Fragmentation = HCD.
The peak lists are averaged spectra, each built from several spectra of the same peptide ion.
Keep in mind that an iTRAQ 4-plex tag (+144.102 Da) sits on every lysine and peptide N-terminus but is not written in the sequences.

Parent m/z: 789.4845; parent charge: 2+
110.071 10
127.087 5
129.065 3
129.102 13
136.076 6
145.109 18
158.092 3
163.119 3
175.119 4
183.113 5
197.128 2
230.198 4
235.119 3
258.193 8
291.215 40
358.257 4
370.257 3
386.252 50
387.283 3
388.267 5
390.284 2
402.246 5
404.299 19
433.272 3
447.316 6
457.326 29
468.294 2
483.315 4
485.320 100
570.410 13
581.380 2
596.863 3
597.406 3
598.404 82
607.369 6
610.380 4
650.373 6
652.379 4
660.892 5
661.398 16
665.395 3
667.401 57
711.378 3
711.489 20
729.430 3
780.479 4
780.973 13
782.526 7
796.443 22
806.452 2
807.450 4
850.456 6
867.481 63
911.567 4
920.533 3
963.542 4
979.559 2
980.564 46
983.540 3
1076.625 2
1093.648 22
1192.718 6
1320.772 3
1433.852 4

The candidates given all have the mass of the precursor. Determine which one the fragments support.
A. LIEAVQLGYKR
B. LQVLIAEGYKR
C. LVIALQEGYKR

B, LQVLIAEGYKR.

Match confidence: confident
Fragment annotation: b3 = 485.320, b4 = 598.404, y6 = 867.481, y4 = 667.401, b2 = 386.252, y7 = 980.564, a3 = 457.326, y8 = 1093.648, y5 = 796.443, b5 = 711.489, tag ion = 145.109, a4 = 570.410, precursor-NH3++ = 780.973, b1 = 258.193, b6 = 782.526, y2 = 447.316, y6-NH3 = 850.456, y9 = 1192.718, imm. Y = 136.076, y4-NH3 = 650.373, y10++ = 660.892, y3 = 610.380, b7 = 911.567, precursor-H2O++ = 780.479, y10-NH3++ = 652.379, y7-NH3 = 963.542, y1 = 175.119, a2 = 358.257, a1 = 230.198, y10 = 1320.772, y9++ = 596.863, y1-NH3 = 158.092, y8-NH3 = 1076.625, b4-NH3 = 581.380, b3-NH3 = 468.294